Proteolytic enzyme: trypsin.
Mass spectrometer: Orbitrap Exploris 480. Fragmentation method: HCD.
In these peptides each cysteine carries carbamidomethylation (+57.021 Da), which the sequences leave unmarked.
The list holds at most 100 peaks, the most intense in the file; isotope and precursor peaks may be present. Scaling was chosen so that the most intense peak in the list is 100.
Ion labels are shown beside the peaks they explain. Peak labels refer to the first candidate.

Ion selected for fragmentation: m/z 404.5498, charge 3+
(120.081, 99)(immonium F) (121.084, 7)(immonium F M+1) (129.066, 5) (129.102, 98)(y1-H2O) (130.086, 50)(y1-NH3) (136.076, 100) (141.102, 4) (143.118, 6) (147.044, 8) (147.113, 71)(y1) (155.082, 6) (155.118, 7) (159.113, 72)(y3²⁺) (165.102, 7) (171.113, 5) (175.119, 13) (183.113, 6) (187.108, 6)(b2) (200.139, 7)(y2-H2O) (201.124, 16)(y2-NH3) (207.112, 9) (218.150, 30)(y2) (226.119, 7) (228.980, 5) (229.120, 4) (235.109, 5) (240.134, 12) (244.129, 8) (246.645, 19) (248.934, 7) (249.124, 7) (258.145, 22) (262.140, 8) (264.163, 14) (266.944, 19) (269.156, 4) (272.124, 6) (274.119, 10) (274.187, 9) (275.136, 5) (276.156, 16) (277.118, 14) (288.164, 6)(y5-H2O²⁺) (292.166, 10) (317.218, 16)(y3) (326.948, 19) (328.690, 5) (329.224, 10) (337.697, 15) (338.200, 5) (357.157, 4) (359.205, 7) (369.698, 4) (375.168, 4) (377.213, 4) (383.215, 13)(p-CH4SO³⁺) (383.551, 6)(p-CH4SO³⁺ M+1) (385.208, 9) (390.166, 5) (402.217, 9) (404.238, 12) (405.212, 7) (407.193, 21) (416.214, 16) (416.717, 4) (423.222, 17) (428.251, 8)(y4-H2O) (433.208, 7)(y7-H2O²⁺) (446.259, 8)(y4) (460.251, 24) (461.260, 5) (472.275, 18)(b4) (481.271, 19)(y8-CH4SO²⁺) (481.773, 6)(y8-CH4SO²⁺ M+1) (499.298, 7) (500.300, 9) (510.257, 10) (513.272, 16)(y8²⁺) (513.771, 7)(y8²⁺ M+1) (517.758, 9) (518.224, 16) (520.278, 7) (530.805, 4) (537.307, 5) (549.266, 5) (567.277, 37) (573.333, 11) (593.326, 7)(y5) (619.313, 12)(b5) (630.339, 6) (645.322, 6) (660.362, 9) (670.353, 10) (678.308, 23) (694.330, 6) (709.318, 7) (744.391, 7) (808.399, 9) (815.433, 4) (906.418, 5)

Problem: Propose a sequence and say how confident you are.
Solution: SVK[Methyl]E[Methyl]M[Oxidation]FEVAK
P(correct): 90%

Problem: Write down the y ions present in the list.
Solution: y1, y2, y3, y4, y5 and y8.

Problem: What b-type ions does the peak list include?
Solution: b2, b4 and b5.

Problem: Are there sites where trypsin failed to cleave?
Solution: No missed sites.

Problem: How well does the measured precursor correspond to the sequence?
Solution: The m/z should be 404.5495 in theory, so the error is +0.7 ppm.